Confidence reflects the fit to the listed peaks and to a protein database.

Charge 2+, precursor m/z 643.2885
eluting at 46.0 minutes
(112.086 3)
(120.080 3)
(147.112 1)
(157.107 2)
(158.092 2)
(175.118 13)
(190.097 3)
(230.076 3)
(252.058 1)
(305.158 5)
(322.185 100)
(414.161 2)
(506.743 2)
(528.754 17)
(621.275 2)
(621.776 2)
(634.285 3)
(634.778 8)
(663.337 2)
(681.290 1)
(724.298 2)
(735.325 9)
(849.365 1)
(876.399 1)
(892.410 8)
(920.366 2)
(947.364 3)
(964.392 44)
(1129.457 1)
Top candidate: no peptide assigned
Measured neutral mass: 1284.562 Da

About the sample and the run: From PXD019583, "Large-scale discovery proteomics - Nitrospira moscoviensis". The sample derives from Nitrospira moscoviensis. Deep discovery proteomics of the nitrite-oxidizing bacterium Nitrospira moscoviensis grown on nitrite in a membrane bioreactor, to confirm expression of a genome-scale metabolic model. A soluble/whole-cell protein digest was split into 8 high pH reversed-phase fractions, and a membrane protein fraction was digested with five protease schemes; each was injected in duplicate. Recorded for this sample: run type: fraction series; strain: M-1; genome: NZ_CP011801.1; material: cells; medium: NOB mineral salts medium with nitrite; setting: membrane bioreactor, steady state; extract: soluble protein fraction, high pH reversed-phase fractionated; fraction: high pH fraction 2. Proteins were cut into peptides with trypsin. MS/MS acquired on Q Exactive.